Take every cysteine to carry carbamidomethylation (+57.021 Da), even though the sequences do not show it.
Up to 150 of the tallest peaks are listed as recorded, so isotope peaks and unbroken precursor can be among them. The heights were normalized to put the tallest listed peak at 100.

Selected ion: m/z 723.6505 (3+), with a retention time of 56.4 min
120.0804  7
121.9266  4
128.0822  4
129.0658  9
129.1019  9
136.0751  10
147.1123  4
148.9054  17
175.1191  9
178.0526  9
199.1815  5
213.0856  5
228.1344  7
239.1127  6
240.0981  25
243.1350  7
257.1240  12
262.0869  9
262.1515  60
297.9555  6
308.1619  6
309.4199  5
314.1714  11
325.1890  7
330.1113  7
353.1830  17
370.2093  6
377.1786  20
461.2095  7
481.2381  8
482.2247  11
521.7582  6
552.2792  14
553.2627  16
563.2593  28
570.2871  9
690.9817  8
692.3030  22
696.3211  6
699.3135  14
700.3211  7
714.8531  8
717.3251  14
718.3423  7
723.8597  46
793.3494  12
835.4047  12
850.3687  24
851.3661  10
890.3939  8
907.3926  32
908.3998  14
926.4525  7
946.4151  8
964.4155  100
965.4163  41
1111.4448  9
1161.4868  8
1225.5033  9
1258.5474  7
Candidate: QQLEAM[Oxidation]LNNM[Oxidation]GGGTEWDSR (near certain, 99%)
Elemental formula: C87H137N27O34S2
Calculated mass: 2167.9263 Da
Error: +1.6 ppm
Order not shown by the fragments: E4-A5, L7-N8
Explained peaks:
mz,ion
964.4155,y9
262.1515,y2
965.4163,y9 iso1
907.3926,y8
563.2593,y4
240.0981,b2-NH3
850.3687,y7
692.3030,y5
377.1786,y3
353.1830,b3-NH3
553.2627,b5-NH3
908.3998,y8 iso1
699.3135,b6-H2O
552.2792,b5-H2O
717.3251,b6
257.1240,b2
793.3494,y6
482.2247,b4-NH3
314.1714,int. LEA
851.3661,y7 iso1
1111.4448,y10
175.1191,y1
262.0869,int. NM[Oxidation]
570.2871,b5
1225.5033,y11
1161.4868,y11-CH4SO
481.2381,b4-H2O
243.1350,int. LE
461.2095,int. LEAM[Oxidation]
926.4525,b8-H2O
228.1344,int. LN
700.3211,b6-H2O iso1
239.1127,b2-H2O
370.2093,b3

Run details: The sample originates from Lathyrus oleraceus. The sample: material: chloroplast membrane fraction; extract: sucrose gradient membrane fraction, in-gel tryptic digest. Protein digestion was performed with trypsin. The instrument used was Orbitrap Eclipse.